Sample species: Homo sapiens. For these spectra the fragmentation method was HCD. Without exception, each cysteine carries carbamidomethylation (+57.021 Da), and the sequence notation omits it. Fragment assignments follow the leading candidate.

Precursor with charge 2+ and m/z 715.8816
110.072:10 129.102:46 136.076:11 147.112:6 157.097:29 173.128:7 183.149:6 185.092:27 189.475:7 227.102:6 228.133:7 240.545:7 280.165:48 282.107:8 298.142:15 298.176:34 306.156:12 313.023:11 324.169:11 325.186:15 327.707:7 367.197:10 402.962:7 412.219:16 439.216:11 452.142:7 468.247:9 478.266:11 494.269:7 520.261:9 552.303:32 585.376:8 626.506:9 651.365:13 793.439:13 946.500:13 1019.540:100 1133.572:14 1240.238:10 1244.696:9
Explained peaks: y1 147.11, y3 439.22, y4 552.30, y5 651.37, y7 793.44, y9 1019.54, y10 1133.57, b2 185.09, b3 298.18, b4 412.22, y1-H2O 129.10, b3-H2O 280.17, a2 157.10, int(PE) 227.10, int(LN) 228.13, int(PLN) 325.19, int(PEAAV) 468.25, immonium Y 136.08
Likeliest peptide: SPLNPEAAVLYEK (0.99)
Formula: C65H103N15O21; Monoisotopic mass: 1429.7453 Da; Explained intensity: 69%; From protein: AKT-interacting protein (AKTIP, Q9H8T0); Location: 192-204; Taxon: Homo sapiens; Neutral mass: 1429.749 Da